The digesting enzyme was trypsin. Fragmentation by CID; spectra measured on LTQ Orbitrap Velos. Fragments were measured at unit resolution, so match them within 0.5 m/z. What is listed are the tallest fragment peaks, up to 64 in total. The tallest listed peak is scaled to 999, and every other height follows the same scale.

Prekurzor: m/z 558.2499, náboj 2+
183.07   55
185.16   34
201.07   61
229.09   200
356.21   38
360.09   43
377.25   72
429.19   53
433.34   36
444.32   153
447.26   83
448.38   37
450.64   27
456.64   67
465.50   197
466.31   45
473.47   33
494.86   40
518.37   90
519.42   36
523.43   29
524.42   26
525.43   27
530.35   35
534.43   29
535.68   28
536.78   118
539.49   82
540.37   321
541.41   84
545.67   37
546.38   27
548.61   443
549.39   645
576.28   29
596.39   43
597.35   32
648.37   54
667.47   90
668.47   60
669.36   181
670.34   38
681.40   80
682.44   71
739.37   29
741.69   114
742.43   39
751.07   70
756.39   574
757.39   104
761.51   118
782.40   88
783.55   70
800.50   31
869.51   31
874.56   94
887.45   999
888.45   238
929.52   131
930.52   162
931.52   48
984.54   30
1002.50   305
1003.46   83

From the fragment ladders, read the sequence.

Precursor m/z 558.2499, charge 2+, neutral mass 1114.485 Da.

y series (read from the C-terminus; start 19.018, water plus a proton):
y 377.25: +358.23 = a gap that this step does not resolve
y 540.37: +163.12 = Y
y 669.36: +128.99 = E
y 756.39: +87.03 = S
y 887.45: +131.06 = M
y 1002.50: +115.05 = D
The gap from the last y ion to the whole peptide (MH+) is 112.99, which corresponds to L/I

Take a proton (1.007) as the start and read the b series from the N-terminus:
b2 229.09: +228.08 = a gap consistent with D + L/I, or E + V, or M + P, or N + N
b4 447.26: +218.17 = a gap consistent with A + F, or A + M(+15.99), or M + S
b5 576.28: +129.02 = E

Result: LDMSEY[358.23], incomplete where a mass is shown. Mass does not tell L from I, so L stands for either.

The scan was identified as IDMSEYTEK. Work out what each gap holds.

Gap 358.23 -> TEK (358.185)
The peptide's calculated mass is 1114.485 Da.

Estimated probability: 99%
Matched peaks: {"887.45": "y(7)", "549.39": "p-H2O++", "756.39": "y(6)", "540.37": "y(4)", "1002.50": "y(8)", "888.45": "y(7) M+1", "229.09": "b(2)", "669.36": "y(5)", "444.32": "y(7)++", "757.39": "y(6) M+1", "541.41": "y(4) M+1", "1003.46": "y(8) M+1", "447.26": "b(4)", "377.25": "y(3)", "429.19": "b(4)-H2O", "670.34": "y(5) M+1", "869.51": "y(7)-H2O", "984.54": "y(8)-H2O", "576.28": "b(5)"}